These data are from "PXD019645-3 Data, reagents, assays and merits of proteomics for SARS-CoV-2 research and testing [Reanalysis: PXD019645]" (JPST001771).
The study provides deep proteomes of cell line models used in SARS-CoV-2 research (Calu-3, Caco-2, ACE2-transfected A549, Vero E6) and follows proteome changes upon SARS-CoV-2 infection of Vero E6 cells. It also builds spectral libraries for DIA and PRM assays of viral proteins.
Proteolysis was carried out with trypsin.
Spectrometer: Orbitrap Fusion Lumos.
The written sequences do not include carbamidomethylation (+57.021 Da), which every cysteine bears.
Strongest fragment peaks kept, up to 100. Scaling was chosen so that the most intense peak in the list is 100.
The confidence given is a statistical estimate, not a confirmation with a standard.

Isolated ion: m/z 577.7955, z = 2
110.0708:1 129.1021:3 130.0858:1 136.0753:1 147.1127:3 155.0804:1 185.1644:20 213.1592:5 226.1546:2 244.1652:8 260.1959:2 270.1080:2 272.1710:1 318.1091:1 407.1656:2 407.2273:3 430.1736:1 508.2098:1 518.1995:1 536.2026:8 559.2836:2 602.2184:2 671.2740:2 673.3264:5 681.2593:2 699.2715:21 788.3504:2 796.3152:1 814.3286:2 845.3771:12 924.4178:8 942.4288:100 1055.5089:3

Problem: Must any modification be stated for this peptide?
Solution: None.

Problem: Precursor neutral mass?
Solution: From (m/z − 1.00728) × 2 we get 1153.576 Da.

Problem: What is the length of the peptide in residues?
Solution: A total of 10 residues.

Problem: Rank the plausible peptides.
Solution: VLPGDHEYPK, probability 0.99

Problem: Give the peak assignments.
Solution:
* 147.1127 = y1
* 244.1652 = y2
* 407.2273 = y3
* 673.3264 = y5
* 788.3504 = y6
* 845.3771 = y7
* 942.4288 = y8
* 1055.5089 = y9
* 213.1592 = b2
* 129.1021 = y1-H2O
* 130.0858 = y1-NH3
* 226.1546 = y2-H2O
* 924.4178 = y8-H2O
* 185.1644 = a2
* 155.0804 = int. PG
* 270.1080 = int. PGD
* 407.1656 = int. PGDH
* 430.1736 = int. HEY
* 699.2715 = int. PGDHEY
* 110.0708 = immonium H
* 136.0753 = immonium Y

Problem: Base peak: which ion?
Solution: The peak at m/z 942.4288 is the ion y8, which here means the last 8 residues (PGDHEYPK), charge 1+.